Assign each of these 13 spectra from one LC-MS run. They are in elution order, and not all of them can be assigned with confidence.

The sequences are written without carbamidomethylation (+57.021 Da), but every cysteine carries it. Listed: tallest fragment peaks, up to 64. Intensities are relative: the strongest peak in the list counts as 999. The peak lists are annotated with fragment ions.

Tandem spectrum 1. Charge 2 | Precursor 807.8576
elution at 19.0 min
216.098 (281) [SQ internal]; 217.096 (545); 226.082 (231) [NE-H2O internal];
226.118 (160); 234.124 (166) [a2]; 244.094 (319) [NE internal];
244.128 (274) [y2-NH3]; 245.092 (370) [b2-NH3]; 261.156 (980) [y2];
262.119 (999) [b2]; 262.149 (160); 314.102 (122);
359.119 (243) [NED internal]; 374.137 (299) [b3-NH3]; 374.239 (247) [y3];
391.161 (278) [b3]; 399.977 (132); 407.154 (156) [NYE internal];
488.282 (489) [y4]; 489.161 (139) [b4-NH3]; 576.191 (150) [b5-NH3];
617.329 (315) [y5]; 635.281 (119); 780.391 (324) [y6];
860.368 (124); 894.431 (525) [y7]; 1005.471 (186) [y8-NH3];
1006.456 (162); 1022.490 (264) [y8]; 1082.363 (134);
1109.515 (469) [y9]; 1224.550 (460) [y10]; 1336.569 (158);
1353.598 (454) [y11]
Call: FNEDSQNYENINK, 99%
Modified residues: none
Calculated monoisotopic mass: 1613.6958 Da
Bond coverage: 10 of 12

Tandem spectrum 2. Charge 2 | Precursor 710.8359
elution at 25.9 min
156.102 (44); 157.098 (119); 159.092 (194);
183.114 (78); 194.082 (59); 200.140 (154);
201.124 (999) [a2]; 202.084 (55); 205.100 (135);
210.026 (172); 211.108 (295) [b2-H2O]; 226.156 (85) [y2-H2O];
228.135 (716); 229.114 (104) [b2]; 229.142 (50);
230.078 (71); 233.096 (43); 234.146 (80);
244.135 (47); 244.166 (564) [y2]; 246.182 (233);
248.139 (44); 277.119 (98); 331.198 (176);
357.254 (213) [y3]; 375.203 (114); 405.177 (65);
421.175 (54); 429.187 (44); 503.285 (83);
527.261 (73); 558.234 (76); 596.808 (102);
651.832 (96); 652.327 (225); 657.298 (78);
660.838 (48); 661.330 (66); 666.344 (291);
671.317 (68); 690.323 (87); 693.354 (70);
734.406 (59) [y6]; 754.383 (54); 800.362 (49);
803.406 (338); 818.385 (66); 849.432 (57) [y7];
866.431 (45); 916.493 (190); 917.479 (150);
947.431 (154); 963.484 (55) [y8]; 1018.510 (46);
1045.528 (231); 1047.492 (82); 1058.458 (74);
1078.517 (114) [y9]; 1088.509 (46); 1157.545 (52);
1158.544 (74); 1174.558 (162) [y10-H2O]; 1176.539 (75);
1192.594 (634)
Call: DINDNDDYVLPK, 99%
Modified residues: none
Calculated monoisotopic mass: 1419.6518 Da
Bond coverage: 7 of 11
Probably mixed in: VQFELHYQEVK [z=2] - b2 228.135, y2 246.182, b3 375.203, y4 503.285, y5 666.344, y6 803.406, y7 916.493, y8 1045.528, y9 1192.594

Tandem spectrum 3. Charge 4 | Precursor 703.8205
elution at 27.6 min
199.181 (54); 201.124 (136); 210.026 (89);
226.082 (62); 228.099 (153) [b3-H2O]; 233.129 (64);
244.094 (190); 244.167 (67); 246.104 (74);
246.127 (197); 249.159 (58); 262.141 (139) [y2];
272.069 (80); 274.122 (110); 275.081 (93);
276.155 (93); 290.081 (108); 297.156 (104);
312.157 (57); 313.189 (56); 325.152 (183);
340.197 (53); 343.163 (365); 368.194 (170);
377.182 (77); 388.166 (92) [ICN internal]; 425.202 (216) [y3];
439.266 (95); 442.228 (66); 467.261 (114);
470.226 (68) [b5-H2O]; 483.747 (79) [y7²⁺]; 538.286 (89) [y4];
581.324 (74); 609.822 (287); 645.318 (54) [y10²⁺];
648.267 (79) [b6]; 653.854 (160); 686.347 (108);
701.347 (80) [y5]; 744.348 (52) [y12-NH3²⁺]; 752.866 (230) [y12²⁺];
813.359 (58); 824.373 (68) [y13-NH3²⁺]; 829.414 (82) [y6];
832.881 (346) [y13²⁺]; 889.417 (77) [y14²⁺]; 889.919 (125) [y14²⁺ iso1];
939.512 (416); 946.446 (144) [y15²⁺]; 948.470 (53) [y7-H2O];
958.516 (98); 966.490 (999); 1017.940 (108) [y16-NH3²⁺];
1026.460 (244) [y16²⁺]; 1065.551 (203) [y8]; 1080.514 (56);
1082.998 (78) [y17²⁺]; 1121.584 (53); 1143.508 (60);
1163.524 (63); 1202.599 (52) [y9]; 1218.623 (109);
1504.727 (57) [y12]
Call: SASLECICNLCSQSHVHQYIYDK, 99%
Modified residues: only the fixed ones
Calculated monoisotopic mass: 2811.2415 Da
Bond coverage: 15 of 22

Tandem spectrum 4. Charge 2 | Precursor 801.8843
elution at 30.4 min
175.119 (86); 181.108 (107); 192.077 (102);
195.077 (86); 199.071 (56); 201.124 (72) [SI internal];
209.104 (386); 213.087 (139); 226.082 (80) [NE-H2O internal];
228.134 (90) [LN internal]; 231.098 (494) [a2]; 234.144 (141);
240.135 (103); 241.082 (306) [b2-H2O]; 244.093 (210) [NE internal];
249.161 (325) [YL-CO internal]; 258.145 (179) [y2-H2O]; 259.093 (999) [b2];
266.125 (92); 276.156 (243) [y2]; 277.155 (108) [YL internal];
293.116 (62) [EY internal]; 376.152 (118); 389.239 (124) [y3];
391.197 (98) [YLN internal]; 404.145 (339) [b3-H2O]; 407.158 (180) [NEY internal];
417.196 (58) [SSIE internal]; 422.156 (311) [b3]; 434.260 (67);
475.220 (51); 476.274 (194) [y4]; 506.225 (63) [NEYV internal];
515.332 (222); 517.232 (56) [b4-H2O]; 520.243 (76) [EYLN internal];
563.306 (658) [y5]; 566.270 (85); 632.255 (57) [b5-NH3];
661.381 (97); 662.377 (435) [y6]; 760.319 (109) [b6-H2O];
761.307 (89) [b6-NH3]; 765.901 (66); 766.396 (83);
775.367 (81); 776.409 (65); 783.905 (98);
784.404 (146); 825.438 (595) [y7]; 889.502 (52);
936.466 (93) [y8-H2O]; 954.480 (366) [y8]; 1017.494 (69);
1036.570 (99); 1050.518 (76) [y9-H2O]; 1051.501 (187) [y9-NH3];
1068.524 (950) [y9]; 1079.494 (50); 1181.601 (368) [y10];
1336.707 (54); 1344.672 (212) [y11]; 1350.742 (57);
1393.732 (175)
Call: EEYLNEYVSSIEK, 99%
Modified residues: none
Calculated monoisotopic mass: 1601.7461 Da
Bond coverage: 10 of 12

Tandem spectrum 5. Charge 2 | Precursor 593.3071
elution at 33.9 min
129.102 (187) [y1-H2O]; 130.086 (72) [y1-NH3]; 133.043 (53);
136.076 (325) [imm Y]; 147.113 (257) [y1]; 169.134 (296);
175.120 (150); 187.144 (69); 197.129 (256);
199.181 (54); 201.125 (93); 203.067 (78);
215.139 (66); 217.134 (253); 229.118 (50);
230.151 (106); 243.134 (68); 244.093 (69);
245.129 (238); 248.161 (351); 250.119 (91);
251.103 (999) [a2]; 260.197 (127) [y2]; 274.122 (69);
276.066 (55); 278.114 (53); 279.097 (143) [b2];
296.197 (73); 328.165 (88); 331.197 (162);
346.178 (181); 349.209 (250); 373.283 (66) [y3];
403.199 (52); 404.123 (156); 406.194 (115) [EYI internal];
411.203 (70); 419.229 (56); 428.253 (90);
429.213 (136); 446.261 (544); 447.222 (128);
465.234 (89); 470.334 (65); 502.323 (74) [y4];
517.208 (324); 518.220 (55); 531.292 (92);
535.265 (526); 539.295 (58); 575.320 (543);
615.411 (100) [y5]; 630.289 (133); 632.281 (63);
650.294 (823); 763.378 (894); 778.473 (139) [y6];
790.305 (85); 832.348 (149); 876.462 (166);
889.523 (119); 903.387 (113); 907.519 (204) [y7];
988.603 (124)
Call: DYEYIEILK, 99%
Modified residues: none
Calculated monoisotopic mass: 1184.5965 Da
Bond coverage: 7 of 8

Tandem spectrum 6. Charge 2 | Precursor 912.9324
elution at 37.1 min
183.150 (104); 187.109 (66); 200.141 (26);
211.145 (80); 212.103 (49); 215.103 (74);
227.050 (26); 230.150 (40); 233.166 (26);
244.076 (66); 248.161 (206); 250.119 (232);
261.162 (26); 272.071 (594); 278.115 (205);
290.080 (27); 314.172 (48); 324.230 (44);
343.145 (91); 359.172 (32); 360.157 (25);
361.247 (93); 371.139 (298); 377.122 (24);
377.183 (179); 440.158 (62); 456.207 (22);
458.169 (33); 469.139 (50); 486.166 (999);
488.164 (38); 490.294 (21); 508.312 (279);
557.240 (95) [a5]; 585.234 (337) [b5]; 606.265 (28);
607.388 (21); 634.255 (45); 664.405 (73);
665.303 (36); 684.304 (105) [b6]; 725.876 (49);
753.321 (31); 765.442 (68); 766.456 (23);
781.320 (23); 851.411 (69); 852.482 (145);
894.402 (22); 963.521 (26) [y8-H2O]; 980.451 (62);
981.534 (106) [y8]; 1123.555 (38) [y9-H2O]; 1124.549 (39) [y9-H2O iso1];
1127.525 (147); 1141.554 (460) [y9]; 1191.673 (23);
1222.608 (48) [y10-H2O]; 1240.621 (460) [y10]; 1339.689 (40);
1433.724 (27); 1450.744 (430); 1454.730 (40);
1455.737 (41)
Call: TPPECVCSLPFHPQR, 60%; else something else, 40%

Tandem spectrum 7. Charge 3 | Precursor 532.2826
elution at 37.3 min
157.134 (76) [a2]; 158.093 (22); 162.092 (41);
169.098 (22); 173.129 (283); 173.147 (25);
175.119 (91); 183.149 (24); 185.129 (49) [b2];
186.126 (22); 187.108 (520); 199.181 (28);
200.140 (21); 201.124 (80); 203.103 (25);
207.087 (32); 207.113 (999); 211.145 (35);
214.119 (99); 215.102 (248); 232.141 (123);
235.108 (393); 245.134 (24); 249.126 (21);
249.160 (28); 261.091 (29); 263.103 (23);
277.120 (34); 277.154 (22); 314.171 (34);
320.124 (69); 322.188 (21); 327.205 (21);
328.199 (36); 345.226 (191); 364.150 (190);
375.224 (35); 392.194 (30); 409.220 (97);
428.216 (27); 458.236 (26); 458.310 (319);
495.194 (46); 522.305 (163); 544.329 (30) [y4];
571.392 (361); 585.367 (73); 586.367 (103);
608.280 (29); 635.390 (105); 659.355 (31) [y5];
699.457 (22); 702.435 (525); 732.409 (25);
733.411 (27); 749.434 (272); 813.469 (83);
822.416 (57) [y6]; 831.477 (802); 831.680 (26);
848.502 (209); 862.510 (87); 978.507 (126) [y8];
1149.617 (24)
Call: IADFGLGVYDHFLK, 90%
Modified residues: none
Calculated monoisotopic mass: 1593.8191 Da
Bond coverage: 5 of 13
Probably mixed in: DVVNLLSFR [z=2] - y1 175.119, b2 215.102, b3 314.171, y2 322.188, y3 409.220, b4 428.216, y4 522.305, y5 635.390, y6 749.434, y7 848.502

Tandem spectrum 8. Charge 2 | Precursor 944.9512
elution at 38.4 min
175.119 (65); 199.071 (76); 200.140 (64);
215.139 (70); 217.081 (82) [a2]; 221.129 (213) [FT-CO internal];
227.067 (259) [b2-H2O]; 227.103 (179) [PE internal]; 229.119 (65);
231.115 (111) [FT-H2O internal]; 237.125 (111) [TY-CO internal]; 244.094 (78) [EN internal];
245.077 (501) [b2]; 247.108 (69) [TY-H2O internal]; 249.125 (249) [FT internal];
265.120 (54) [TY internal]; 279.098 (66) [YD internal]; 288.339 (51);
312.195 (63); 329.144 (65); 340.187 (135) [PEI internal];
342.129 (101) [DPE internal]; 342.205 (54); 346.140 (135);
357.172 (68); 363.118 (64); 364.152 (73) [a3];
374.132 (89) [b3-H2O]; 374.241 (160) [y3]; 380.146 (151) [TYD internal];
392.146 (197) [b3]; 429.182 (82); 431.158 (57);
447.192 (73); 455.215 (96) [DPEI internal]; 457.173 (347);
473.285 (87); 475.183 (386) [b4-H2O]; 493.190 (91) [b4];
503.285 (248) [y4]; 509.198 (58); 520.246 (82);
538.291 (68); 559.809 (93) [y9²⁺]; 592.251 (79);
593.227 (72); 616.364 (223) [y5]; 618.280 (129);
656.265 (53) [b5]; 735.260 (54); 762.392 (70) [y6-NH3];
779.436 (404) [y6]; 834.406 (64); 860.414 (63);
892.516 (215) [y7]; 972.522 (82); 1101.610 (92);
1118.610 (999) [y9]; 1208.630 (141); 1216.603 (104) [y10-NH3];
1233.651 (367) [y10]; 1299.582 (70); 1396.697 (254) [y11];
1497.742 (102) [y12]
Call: EDFTYDPEIYIENLK, 99%
Modified residues: none
Calculated monoisotopic mass: 1887.8778 Da
Bond coverage: 10 of 14

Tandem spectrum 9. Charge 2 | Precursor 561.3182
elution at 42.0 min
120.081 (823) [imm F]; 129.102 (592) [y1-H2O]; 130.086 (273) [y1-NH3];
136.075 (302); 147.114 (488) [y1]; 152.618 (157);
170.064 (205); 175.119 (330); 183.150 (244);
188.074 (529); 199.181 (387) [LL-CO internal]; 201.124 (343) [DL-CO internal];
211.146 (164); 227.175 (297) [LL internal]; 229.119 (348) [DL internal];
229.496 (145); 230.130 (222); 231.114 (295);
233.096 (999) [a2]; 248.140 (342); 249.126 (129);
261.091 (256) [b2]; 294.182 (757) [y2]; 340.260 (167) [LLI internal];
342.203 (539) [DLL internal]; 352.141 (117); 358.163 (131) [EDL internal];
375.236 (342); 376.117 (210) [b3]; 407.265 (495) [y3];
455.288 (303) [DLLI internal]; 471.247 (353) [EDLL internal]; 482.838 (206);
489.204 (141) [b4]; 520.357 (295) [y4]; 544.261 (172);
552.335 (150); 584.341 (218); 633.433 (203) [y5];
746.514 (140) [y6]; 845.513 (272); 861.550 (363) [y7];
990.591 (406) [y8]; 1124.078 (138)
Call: MEDLLIIFK, 99%
Modified residues: none
Calculated monoisotopic mass: 1120.6202 Da
Bond coverage: 8 of 8

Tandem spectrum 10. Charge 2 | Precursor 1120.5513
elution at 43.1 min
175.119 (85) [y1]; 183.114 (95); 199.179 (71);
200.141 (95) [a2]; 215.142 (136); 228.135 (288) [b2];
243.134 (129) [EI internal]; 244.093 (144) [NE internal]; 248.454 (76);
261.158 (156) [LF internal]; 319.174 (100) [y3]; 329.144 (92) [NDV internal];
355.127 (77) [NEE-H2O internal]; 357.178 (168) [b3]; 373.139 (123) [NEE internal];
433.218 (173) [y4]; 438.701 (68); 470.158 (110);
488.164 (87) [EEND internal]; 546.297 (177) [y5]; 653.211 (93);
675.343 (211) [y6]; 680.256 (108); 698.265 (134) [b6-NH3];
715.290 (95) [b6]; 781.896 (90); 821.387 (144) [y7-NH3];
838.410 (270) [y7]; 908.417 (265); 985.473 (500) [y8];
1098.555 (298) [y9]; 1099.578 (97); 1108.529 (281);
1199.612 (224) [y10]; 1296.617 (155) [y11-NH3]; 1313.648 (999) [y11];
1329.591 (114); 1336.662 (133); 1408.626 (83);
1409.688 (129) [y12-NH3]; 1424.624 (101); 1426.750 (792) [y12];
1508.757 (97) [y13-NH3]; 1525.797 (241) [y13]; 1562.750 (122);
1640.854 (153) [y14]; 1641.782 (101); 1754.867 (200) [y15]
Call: INEENDVINTLFYEINGSR, 99%
Modified residues: none
Calculated monoisotopic mass: 2239.0757 Da
Bond coverage: 16 of 18

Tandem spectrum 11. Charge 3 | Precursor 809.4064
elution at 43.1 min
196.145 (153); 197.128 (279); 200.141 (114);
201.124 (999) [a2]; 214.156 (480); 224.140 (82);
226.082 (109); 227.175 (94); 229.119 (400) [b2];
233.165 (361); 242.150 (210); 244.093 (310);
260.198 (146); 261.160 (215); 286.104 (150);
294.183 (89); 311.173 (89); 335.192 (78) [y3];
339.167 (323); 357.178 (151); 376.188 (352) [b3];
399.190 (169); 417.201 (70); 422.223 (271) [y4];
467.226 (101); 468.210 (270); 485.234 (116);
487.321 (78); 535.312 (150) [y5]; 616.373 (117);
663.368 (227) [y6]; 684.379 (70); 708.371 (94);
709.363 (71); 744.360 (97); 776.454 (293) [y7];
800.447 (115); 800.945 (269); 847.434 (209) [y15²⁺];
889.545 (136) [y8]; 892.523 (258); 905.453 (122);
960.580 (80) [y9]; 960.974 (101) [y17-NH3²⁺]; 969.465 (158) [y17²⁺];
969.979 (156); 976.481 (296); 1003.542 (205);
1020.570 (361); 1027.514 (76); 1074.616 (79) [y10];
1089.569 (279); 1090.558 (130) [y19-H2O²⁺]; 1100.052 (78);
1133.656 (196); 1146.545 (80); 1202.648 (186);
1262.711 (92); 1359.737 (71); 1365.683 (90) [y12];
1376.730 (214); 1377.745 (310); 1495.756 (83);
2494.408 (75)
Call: DIFIEDAKECMNALLQISSTK, 99%
Modified residues: only the fixed ones
Calculated monoisotopic mass: 2425.1869 Da
Bond coverage: 13 of 20
Probably mixed in: ESSILLEYYNIFK [z=2] - y2 294.183, b4 417.201, y7 976.481, y8 1089.569, y9 1202.648

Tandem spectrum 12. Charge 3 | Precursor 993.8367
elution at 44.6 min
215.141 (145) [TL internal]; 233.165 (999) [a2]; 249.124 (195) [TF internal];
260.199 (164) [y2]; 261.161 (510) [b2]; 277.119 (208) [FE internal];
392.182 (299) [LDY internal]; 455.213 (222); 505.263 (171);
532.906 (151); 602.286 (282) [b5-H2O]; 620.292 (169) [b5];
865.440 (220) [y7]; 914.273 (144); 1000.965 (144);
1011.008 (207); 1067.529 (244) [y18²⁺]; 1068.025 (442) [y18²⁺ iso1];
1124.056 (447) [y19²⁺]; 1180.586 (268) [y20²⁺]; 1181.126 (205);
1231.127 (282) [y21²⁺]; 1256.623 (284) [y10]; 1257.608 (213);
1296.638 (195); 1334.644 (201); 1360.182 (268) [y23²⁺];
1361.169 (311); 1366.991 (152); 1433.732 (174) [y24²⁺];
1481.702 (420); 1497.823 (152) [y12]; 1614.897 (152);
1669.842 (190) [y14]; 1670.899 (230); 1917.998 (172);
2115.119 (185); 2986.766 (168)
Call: IFEETLIDTFTGDKLDYLNFDQTIK, 90%
Modified residues: none
Calculated monoisotopic mass: 2978.4801 Da
Bond coverage: 11 of 24

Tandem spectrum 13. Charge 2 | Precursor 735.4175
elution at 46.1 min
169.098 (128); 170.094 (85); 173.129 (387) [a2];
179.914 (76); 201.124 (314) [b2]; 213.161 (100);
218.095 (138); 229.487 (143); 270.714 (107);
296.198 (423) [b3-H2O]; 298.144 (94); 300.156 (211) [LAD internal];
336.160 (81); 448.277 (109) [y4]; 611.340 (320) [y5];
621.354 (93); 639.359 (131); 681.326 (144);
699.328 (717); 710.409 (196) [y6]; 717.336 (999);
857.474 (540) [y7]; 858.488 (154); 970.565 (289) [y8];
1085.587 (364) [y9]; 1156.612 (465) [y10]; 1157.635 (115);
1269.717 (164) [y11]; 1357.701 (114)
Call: LSLADIFVYTSLK, 99%
Modified residues: none
Calculated monoisotopic mass: 1468.8177 Da
Bond coverage: 8 of 12

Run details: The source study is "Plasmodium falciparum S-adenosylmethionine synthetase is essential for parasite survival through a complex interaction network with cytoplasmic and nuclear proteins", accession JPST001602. Conditions of this sample: organism: Plasmodium falciparum; strain: NF54; extract: streptavidin pull-down of biotinylated proteins; method: nanoLC-MS/MS Orbitrap Exploris 480 DDA positive mode. Protein cleavage by trypsin. The peptide ions were fragmented by HCD.